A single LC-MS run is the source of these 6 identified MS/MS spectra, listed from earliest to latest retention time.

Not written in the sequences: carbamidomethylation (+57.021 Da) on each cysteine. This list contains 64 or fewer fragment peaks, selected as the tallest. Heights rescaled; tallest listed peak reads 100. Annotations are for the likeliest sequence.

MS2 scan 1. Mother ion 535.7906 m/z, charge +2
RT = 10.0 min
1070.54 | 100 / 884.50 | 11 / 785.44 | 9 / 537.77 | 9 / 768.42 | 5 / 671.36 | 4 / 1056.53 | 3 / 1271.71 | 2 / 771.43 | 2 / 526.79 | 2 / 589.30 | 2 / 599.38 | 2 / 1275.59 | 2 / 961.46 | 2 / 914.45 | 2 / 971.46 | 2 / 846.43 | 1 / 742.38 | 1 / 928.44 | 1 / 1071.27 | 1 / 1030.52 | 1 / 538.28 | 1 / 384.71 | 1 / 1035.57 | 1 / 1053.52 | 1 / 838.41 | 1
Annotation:
| m/z | ion |
|---|---|
| 785.44 | y6 |
| 884.50 | y7 |
| 671.36 | y5-NH3 |
| 768.42 | y6-NH3 |
| 384.71 | y6-NH3^2 |
| 526.79 | precursor-H2O^2 |
Best candidate: GEVPPRYPR (highly likely, 90%)
Matched intensity: 19%
Backbone bonds with an ion: 2 of 8
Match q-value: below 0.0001
Organism: Homo sapiens
Residues whose order the peaks leave open: G1-E2, P4-R9

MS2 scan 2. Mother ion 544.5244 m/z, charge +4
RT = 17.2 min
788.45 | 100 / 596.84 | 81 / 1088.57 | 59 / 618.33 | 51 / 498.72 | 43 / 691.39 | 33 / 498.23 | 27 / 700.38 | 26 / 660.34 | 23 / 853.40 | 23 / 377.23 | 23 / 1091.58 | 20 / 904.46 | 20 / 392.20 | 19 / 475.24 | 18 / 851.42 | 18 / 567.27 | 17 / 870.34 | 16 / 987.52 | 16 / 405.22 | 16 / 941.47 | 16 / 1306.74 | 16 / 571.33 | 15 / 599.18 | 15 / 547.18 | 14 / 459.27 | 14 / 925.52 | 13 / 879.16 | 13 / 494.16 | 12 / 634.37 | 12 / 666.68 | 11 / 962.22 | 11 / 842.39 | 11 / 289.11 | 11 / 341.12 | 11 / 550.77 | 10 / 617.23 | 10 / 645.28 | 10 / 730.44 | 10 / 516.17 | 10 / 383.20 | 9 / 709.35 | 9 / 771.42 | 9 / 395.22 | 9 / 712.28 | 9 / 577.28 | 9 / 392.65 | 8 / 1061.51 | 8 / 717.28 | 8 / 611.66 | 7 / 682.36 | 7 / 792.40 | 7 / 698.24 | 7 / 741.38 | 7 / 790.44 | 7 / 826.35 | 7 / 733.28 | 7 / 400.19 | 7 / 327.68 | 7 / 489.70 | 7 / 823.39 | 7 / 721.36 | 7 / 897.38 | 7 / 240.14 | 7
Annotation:
| m/z | ion |
|---|---|
| 634.37 | y5 |
| 691.39 | y6 |
| 788.45 | y7 |
| 596.84 | y11^2 |
| 547.18 | b4 |
| 733.28 | b6 |
| 870.34 | b7 |
| 771.42 | y7-NH3 |
| 405.22 | int(PAVH) |
Best candidate: CQEEVSHIPAVHPGSFRPK (highly likely, 90%)
Matched intensity: 27%
Backbone bonds with an ion: 7 of 18
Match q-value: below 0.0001
Organism: Homo sapiens
Residues whose order the peaks leave open: C1-E4, V5-S6, P9-H12, S15-K19

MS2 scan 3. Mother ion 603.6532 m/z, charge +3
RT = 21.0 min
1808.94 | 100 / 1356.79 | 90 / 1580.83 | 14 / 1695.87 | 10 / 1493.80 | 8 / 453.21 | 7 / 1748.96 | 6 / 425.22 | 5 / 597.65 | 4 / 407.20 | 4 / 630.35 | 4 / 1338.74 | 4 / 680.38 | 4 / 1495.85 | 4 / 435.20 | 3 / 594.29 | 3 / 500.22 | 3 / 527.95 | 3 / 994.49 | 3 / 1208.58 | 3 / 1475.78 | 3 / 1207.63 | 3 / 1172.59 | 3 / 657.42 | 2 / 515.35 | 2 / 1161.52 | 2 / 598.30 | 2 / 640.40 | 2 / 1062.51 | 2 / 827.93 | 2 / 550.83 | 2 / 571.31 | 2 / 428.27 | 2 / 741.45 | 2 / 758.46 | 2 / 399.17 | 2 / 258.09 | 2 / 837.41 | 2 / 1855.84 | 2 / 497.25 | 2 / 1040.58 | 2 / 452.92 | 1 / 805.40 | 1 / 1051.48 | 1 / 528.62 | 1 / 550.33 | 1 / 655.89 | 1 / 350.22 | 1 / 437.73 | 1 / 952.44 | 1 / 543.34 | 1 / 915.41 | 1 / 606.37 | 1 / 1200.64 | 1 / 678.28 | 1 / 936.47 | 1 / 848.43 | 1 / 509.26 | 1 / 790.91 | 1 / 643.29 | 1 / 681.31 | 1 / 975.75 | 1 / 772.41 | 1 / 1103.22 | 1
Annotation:
| m/z | ion |
|---|---|
| 515.35 | y4 |
| 657.42 | y6 |
| 758.46 | y7 |
| 550.33 | y10^2 |
| 630.35 | y11^2 |
| 1493.80 | y13 |
| 1580.83 | y14 |
| 790.91 | y14^2 |
| 1695.87 | y15 |
| 848.43 | y15^2 |
| 453.21 | b4 |
| 1051.48 | b9 |
| 640.40 | y6-NH3 |
| 741.45 | y7-NH3 |
| 1338.74 | y12-H2O |
| 1475.78 | y13-H2O |
| 435.20 | b4-H2O |
| 597.65 | precursor-H2O^3 |
| 1808.94 | precursor |
| 500.22 | int(PCLE) |
Best candidate: LDSHPCLEVTAAALRR (almost certain, 99%)
Matched intensity: 50%
Backbone bonds with an ion: 9 of 15
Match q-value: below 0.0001
Organism: Homo sapiens
Residues whose order the peaks leave open: L7-V9, A13-R16

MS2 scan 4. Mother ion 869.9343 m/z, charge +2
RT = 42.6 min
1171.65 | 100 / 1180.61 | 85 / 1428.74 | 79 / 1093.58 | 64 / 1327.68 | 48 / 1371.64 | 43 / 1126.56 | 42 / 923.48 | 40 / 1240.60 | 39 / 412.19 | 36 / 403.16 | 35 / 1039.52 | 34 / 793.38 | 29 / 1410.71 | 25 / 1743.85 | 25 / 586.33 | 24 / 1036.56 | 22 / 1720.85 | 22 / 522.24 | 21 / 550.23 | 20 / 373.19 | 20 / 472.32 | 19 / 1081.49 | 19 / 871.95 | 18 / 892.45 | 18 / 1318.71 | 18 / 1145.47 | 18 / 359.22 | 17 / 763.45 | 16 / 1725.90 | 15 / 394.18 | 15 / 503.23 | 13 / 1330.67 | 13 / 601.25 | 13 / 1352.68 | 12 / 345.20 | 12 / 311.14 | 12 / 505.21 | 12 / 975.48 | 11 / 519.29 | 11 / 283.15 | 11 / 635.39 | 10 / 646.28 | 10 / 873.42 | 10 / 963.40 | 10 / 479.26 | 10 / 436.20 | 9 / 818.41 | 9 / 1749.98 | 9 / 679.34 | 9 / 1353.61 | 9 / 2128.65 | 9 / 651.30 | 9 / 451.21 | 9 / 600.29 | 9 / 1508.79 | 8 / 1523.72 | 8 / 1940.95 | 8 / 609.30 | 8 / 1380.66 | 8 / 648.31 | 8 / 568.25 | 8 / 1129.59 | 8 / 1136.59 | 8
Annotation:
| m/z | ion |
|---|---|
| 472.32 | y4 |
| 635.39 | y5 |
| 763.45 | y6 |
| 923.48 | y7 |
| 1036.56 | y8 |
| 1093.58 | y9 |
| 1180.61 | y10 |
| 1327.68 | y11 |
| 1428.74 | y12 |
| 311.14 | b2 |
| 412.19 | b3 |
| 1410.71 | y12-H2O |
| 394.18 | b3-H2O |
Best candidate: YFTFSGICQYLLAR (almost certain, 99%)
Matched intensity: 35%
Backbone bonds with an ion: 9 of 13
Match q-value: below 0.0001
Organism: Homo sapiens
Residues whose order the peaks leave open: Y1-F2, L11-R14

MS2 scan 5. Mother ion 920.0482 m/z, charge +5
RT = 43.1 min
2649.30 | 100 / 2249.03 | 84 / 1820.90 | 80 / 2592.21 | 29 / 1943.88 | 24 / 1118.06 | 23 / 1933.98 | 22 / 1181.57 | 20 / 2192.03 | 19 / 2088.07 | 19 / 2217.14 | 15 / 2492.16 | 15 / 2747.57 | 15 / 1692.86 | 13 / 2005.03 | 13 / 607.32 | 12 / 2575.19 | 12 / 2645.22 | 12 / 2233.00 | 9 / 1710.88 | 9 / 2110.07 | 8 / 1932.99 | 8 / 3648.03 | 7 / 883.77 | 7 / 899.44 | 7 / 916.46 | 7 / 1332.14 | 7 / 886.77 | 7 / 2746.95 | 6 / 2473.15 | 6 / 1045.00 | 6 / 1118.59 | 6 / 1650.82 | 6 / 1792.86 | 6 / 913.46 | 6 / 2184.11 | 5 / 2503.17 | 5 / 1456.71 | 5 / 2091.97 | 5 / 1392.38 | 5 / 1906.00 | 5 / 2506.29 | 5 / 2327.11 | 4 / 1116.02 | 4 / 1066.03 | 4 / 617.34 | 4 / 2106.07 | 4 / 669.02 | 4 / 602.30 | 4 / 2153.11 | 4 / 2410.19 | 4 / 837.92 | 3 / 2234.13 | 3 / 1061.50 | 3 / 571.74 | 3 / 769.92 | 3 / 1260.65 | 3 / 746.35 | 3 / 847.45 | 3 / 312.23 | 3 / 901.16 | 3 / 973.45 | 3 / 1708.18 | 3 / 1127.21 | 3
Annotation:
| m/z | ion |
|---|---|
| 617.34 | y5 |
| 1943.88 | y15 |
| 2192.03 | y17 |
| 2249.03 | y18 |
| 1181.57 | y19^2 |
| 2592.21 | y21 |
| 1332.14 | y22^2 |
| 312.23 | b3 |
| 1692.86 | b15 |
| 1820.90 | b16 |
| 1933.98 | b17 |
| 2005.03 | b18 |
| 669.02 | b18^3 |
| 2106.07 | b19 |
| 1118.06 | b20^2 |
| 2506.29 | b23 |
| 1116.02 | y18-H2O^2 |
| 2473.15 | y20-H2O |
| 2575.19 | y21-NH3 |
| 2645.22 | y22-H2O |
| 837.92 | b15-H2O^2 |
| 2088.07 | b19-H2O |
| 2217.14 | b20-H2O |
| 1906.00 | a17 |
| 916.46 | precursor-H2O^5 |
Best candidate: VVLEKPFGHDHFSAQQLATELGTFFQEEEMYRVDHYLGK (highly likely, 90%)
Matched intensity: 58%
Backbone bonds with an ion: 12 of 38
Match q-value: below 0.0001
Organism: Homo sapiens
Residues whose order the peaks leave open: V1-L3, E4-Q15, F25-D34, H35-K39

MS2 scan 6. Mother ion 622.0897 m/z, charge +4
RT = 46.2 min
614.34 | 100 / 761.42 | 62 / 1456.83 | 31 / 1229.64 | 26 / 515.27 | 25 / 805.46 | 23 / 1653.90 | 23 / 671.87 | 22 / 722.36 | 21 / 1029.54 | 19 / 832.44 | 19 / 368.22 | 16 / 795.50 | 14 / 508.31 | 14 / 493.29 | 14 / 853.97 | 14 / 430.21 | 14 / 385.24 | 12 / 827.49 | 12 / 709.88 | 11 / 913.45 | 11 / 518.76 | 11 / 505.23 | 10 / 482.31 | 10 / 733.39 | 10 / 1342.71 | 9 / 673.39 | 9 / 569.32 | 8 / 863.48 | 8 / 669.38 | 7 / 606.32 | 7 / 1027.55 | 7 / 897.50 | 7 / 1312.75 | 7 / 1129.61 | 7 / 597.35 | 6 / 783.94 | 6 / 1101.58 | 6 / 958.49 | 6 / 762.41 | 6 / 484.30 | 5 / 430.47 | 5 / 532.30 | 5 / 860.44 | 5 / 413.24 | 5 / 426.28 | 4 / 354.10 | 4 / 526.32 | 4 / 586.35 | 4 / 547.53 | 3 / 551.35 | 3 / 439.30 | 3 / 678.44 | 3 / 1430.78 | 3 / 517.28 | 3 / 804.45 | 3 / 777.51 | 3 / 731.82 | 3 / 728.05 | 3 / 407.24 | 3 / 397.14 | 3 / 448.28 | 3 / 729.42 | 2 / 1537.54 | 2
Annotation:
| m/z | ion |
|---|---|
| 722.36 | y6 |
| 430.21 | y7^2 |
| 958.49 | y8 |
| 1029.54 | y9 |
| 1229.64 | y11 |
| 1342.71 | y12 |
| 671.87 | y12^2 |
| 1653.90 | y15 |
| 515.27 | b4 |
| 614.34 | b5 |
| 761.42 | b6 |
| 832.44 | b7 |
| 1456.83 | b13 |
| 606.32 | y11-H2O^2 |
| 853.97 | y16-H2O^2 |
| 805.46 | b15-NH3^2 |
| 804.45 | a7 |
| 385.24 | int(LTVA) |
| 407.24 | int(VAVH) |
| 505.23 | int(FEEV) |
Best candidate: RNPFVFAPTLLTVAVHFEEVAK (highly likely, 90%)
Matched intensity: 61%
Backbone bonds with an ion: 10 of 21
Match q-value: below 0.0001
Organism: Homo sapiens
Residues whose order the peaks leave open: R1-F4, P8-L10, T12-V13, F17-K22

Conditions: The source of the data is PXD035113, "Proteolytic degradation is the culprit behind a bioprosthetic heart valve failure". Species sampled: Homo sapiens. Protein cleavage by trypsin. Note that the instrument was maXis.